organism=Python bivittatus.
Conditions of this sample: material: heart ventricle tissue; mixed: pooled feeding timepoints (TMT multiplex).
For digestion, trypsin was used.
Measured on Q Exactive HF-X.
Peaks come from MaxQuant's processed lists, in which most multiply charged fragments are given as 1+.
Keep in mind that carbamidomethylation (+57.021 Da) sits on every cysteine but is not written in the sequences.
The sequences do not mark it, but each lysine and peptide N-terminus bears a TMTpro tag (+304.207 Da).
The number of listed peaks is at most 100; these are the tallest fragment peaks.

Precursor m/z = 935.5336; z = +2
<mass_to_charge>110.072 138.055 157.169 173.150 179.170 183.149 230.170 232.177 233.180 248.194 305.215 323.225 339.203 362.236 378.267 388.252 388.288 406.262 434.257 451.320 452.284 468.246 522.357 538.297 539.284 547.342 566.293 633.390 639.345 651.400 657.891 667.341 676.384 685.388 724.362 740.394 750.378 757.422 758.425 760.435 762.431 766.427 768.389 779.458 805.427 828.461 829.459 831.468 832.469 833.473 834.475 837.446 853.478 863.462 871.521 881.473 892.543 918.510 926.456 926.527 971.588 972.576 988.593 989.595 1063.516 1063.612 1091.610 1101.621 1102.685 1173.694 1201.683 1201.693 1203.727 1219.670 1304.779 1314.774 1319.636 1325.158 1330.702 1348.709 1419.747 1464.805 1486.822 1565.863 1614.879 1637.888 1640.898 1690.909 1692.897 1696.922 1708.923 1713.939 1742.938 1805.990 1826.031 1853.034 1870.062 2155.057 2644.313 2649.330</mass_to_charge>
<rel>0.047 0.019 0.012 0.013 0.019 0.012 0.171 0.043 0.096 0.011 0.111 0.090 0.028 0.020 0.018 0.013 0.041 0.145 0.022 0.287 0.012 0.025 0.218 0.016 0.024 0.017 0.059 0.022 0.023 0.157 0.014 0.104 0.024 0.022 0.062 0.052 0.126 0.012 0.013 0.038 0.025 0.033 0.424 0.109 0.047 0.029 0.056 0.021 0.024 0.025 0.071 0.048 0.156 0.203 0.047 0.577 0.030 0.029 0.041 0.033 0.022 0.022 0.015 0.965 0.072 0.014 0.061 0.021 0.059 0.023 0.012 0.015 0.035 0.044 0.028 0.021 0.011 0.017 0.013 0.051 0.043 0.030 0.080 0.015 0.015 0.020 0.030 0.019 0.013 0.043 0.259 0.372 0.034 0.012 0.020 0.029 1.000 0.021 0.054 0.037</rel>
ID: TCTTIPLQEAK, near certain
Modifications: only the fixed ones | Theoretical neutral mass: 1869.0527 Da | Intensity explained: 68% | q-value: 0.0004 | From protein: RING-type E3 ubiquitin transferase (TRIM25, A0A9F5INY1) | Species: Python bivittatus | Neutral mass: 1869.053 Da | Order taken from the database: none
Assigned peaks: 305.22 = whole tag, 339.20 = int(PLQ), 378.27 = a1, 406.26 = b1, 451.32 = y1, 452.28 = int(IPLQ), 468.25 = int(PLQE), 522.36 = y2, 538.30 = a2, 539.28 = int(PLQEA), 566.29 = b2, 633.39 = y3-H2O, 639.35 = a3, 651.40 = y3, 667.34 = b3, 740.39 = a4, 750.38 = b4-H2O, 762.43 = y4-NH3, 768.39 = b4, 779.46 = y4, 853.48 = a5, 863.46 = b5-H2O, 881.47 = b5, 892.54 = y5, 926.53 = p-H2O++, 971.59 = y6-H2O, 972.58 = y6-NH3, 989.60 = y6, 1063.61 = a7, 1091.61 = b7, 1102.69 = y7, 1203.73 = y8, 1219.67 = b8, 1304.78 = y9, 1330.70 = b9-H2O, 1348.71 = b9, 1419.75 = b10, 1464.81 = y10, 1870.06 = p